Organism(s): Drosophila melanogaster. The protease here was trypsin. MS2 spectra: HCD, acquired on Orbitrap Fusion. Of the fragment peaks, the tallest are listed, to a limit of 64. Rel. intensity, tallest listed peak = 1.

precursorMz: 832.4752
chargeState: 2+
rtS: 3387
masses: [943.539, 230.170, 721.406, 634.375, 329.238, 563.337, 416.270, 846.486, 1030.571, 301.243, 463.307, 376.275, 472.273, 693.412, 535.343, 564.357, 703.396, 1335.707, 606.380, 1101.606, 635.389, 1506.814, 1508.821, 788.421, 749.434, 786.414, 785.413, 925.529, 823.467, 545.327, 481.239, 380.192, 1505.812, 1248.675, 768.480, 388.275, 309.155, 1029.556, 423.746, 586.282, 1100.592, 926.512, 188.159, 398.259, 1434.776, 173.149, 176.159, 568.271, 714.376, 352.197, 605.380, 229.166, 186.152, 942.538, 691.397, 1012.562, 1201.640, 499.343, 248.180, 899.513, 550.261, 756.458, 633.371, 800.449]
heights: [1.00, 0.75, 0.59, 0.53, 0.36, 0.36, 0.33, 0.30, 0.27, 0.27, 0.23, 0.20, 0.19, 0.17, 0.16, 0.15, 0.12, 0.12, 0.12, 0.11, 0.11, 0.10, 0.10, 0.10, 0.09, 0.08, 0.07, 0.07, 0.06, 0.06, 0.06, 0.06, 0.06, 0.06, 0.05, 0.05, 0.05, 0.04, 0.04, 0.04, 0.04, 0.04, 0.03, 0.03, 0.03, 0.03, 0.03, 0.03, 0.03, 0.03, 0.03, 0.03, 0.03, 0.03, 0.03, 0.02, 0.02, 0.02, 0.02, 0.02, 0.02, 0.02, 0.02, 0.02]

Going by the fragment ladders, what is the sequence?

Precursor neutral mass is 1662.936 Da (m/z 832.4752, charge state 2+).

y ions read from the C-terminal end; the starting point is water plus a proton (19.018):
y1 376.275: +357.257 = K(+229.16)
y2 463.307: +87.032 = S
y3 564.357: +101.050 = T
y4 635.389: +71.032 = A
y5 749.434: +114.045 = N
y6 846.486: +97.052 = P
y7 943.539: +97.053 = P
y8 1030.571: +87.032 = S
y9 1101.606: +71.035 = A
y10 1248.675: +147.069 = F
y11 1335.707: +87.032 = S
Beyond the last y ion, up to the whole peptide (MH+): 328.24 = V with the terminal +229.16

b-ion series, N-terminus onward, starting at 1.007 (a proton):
b1 329.238: +328.231 = V with the terminal +229.16
b2 416.270: +87.032 = S
b3 563.337: +147.067 = F
b4 634.375: +71.038 = A
b5 721.406: +87.031 = S
b? 1029.556: +308.150 = a stretch of undetermined residues
b? 1100.592: +71.036 = A
b? 1201.640: +101.048 = T
MH+ less water exceeds the last b ion by 444.29, corresponding to a gap, perhaps K(+229.16) + S

[+229.1629]-VSFASPPNATSK[+229.1629] is the matched peptide, and its calculated mass is 1662.935 Da.

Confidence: high
Peak annotations: 230.170 [cleaved tag] | 301.243 [a1+] | 309.155 [int PPN] | 329.238 [b1+] | 376.275 [y1+] | 380.192 [int PPNA] | 388.275 [a2+] | 398.259 [b2-H2O+] | 416.270 [b2+] | 423.746 [y6++] | 463.307 [y2+] | 472.273 [y7++] | 481.239 [int PPNAT] | 535.343 [a3+] | 545.327 [b3-H2O+] | 563.337 [b3+] | 564.357 [y3+] | 568.271 [int PPNATS] | 606.380 [a4+] | 634.375 [b4+] | 635.389 [y4+] | 693.412 [a5+] | 703.396 [b5-H2O+] | 721.406 [b5+] | 749.434 [y5+] | 800.449 [b6-H2O+] | 823.467 [precursor-H2O++] | 846.486 [y6+] | 925.529 [y7-H2O+] | 926.512 [y7-NH3+] | 943.539 [y7+] | 1012.562 [y8-H2O+] | 1029.556 [b8+] | 1030.571 [y8+] | 1100.592 [b9+] | 1101.606 [y9+] | 1201.640 [b10+] | 1248.675 [y10+] | 1335.707 [y11+]